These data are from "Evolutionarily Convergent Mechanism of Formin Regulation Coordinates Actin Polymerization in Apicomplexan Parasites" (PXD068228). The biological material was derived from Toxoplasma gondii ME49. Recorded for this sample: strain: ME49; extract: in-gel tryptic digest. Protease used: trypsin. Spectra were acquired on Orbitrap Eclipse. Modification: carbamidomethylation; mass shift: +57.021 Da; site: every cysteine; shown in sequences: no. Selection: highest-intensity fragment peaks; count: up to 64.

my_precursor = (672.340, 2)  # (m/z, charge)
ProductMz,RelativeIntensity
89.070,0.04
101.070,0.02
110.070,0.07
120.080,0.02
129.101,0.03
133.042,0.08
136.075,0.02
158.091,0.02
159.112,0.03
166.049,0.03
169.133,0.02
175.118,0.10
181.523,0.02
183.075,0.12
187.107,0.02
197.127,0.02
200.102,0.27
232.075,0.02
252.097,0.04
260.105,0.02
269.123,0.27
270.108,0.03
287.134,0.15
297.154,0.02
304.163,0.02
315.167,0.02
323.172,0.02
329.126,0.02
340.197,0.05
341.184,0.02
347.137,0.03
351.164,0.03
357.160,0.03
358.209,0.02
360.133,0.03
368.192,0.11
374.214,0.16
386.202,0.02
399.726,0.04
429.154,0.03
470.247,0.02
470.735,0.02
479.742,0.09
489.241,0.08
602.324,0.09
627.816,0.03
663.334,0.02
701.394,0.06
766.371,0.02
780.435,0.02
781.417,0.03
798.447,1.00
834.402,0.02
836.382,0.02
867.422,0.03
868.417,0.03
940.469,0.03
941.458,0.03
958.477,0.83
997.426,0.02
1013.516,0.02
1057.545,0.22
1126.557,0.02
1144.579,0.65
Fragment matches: 175.118 y1, 374.214 y3, 489.241 y4, 602.324 y5, 701.394 y6, 798.447 y7, 399.726 y7++, 958.477 y8, 479.742 y8++, 1057.545 y9, 1144.579 y10, 200.102 b2, 287.134 b3, 386.202 b4, 158.091 y1-NH3, 780.435 y7-H2O, 781.417 y7-NH3, 940.469 y8-H2O, 941.458 y8-NH3, 470.735 y8-H2O++, 1126.557 y10-H2O, 627.816 y11-H2O++, 183.075 b2-NH3, 269.123 b3-H2O, 270.108 b3-NH3, 368.192 b4-H2O, 358.209 a4, 663.334 precursor-H2O++, 159.112 internal SV-CO, 169.133 internal PV-CO, 187.107 internal SV, 197.127 internal PV, 260.105 internal VC, 297.154 internal QSV-H2O, 315.167 internal QSV, 329.126 internal SVC-H2O, 347.137 internal SVC, 357.160 internal VCP, 101.070 imm. Q, 133.042 imm. C(cam)
Suggested sequence: AQSVCPVLDAQR [firm]
Modified residues: only the fixed ones
Formula: C55H94N18O19S
Theoretical neutral mass: 1342.6663 Da
Matched intensity: 88%
Bond coverage: 9 of 11
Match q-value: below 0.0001
From protein: Zinc finger (CCCH type) motif-containing protein (TGME49_219120, S8EN13)
Residues: 288-299
Species: Toxoplasma gondii
Precursor neutral mass: 1342.665 Da
Order not fixed by the main ion series: A1-Q2, A10-Q11